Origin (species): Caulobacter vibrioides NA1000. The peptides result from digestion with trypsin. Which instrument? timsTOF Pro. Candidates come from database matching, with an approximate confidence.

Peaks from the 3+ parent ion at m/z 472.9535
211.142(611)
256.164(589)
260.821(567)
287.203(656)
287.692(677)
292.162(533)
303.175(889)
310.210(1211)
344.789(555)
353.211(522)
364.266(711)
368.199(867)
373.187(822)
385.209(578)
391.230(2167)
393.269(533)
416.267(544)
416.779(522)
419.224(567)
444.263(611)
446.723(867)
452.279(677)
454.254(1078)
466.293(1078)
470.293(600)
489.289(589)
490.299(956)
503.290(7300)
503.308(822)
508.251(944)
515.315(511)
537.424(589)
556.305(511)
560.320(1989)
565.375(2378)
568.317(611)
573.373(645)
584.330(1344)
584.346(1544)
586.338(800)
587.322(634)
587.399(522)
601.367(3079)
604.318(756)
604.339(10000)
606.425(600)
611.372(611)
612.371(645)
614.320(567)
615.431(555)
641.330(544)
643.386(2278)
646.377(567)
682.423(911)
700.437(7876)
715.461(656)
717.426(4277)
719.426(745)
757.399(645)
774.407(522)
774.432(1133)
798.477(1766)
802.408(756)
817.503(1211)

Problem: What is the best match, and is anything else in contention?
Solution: YKVPLVITSLGAR
Probability correct: 0.99
Other candidates: n/a

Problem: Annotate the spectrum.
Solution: 211.142 = PL internal; 292.162 = b2; 303.175 = y3; 310.210 = VPL internal; 391.230 = b3; 416.267 = y4; 503.290 = y5; 573.373 = a5; 584.346 = b5-17; 586.338 = y6-18; 587.322 = y6-17; 601.367 = b5; 604.339 = y6; 611.372 = PLVITS internal; 682.423 = b6-18; 700.437 = b6; 717.426 = y7; 798.477 = y8-18

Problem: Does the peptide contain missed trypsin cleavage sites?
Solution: 1, after K2.

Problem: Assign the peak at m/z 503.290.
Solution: Peak at m/z 503.290, assigned y5: the last 5 residues (SLGAR), charge 1+.

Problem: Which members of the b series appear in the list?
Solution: b2, b3, b5 and b6.